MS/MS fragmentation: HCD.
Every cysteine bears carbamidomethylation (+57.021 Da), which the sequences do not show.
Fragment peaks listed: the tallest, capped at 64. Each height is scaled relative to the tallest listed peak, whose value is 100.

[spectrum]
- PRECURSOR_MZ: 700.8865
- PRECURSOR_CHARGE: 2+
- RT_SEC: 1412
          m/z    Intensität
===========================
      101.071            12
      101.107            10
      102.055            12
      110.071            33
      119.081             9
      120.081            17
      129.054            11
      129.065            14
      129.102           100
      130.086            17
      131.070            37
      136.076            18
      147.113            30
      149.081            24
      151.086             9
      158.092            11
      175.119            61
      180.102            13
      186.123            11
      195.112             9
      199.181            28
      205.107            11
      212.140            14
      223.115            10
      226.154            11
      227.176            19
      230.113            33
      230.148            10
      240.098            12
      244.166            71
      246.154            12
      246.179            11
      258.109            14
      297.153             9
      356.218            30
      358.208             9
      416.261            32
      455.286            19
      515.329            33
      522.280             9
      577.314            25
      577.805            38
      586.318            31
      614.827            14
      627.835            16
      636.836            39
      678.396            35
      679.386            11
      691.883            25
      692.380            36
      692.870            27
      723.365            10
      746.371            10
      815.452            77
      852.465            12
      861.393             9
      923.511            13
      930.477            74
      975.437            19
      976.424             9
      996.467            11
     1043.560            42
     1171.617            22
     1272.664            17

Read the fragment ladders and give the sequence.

Neutral mass 1399.758 Da (precursor m/z 700.8865, 2+).

y-ion ladder, read starting at the C-terminus, from H2O plus a proton (19.018):
y1 175.119: +156.101 = R
y2 246.154: +71.035 = A
y4 416.261: +170.107 = a mass that would fit A + V, or G + L/I
y5 515.329: +99.068 = V
y6 678.396: +163.067 = Y
y7 815.452: +137.056 = H
y8 930.477: +115.025 = D
y9 1043.560: +113.083 = L/I
y10 1171.617: +128.057 = Q
y11 1272.664: +101.047 = T
What remains between the final y ion and the whole peptide (MH+)? 128.10 = K

Series: b; read from: N-terminus; start: a proton (1.007):
b2 230.148: +229.141 = a mass that would fit K + T
b3 358.208: +128.060 = Q
b5 586.318: +228.110 = a mass that would fit D + L/I, or E + V, or M + P

Reading, N- to C-terminus: KTQLDHYV[gap 170.107]AR (unresolved stretches are given as masses). Read L as L or I.

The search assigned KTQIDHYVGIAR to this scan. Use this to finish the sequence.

GI weighs 170.106, for the gap of 170.107.
The peptide's calculated mass is 1399.757 Da.

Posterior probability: 99%
Assigned peaks:
m/z 101.071: imm Q
m/z 101.107: a1+
m/z 110.071: imm H
m/z 136.076: imm Y
m/z 158.092: y1-NH3+
m/z 175.119: y1+
m/z 212.140: b2-H2O+
m/z 230.113: internal TQ
m/z 230.148: b2+
m/z 246.154: y2+
m/z 358.208: b3+
m/z 416.261: y4+
m/z 515.329: y5+
m/z 522.280: y9++
m/z 577.314: y10-H2O++
m/z 577.805: y10-NH3++
m/z 586.318: b5+
m/z 627.835: y11-H2O++
m/z 636.836: y11++
m/z 678.396: y6+
m/z 691.883: precursor-H2O++
m/z 692.380: precursor-H2O++ 13C
m/z 815.452: y7+
m/z 930.477: y8+
m/z 1043.560: y9+
m/z 1171.617: y10+
m/z 1272.664: y11+